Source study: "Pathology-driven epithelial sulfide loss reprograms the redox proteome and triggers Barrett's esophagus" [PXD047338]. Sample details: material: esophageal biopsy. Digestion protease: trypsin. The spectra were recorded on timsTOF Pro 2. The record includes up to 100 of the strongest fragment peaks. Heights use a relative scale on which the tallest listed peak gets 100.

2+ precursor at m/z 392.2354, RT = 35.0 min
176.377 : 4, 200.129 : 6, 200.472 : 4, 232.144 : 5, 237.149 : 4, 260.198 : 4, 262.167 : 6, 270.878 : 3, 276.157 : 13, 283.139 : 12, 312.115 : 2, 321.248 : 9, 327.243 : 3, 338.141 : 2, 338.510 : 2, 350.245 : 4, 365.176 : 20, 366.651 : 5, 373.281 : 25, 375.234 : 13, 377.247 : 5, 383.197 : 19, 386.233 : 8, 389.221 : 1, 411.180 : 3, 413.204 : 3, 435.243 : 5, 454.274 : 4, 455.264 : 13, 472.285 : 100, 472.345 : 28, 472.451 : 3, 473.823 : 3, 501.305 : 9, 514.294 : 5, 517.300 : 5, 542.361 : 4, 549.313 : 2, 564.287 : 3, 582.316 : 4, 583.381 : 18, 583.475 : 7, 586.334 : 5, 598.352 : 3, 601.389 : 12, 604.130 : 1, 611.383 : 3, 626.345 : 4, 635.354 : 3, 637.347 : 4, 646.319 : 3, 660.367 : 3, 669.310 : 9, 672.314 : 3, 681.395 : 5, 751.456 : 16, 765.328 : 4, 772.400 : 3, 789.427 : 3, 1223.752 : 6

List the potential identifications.
(pyro)-QAEVLIK (99%)

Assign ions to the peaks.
[(260.198, "y2+"), (373.281, "y3+"), (472.345, "y4+"), (601.389, "y5+"), (312.115, "b3+"), (411.180, "b4+"), (637.347, "b6+"), (583.381, "y5-H2O+")]

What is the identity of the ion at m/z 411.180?
m/z 411.180 represents b4+, namely the first 4 residues (QAEV), charge 1+.

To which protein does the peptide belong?
Centriolin (CNTRL, Q7Z7A1), residues 2259 to 2265.

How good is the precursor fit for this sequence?
The expected m/z is 392.2342, making the error +3.1 ppm.

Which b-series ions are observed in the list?
b3, b4 and b6.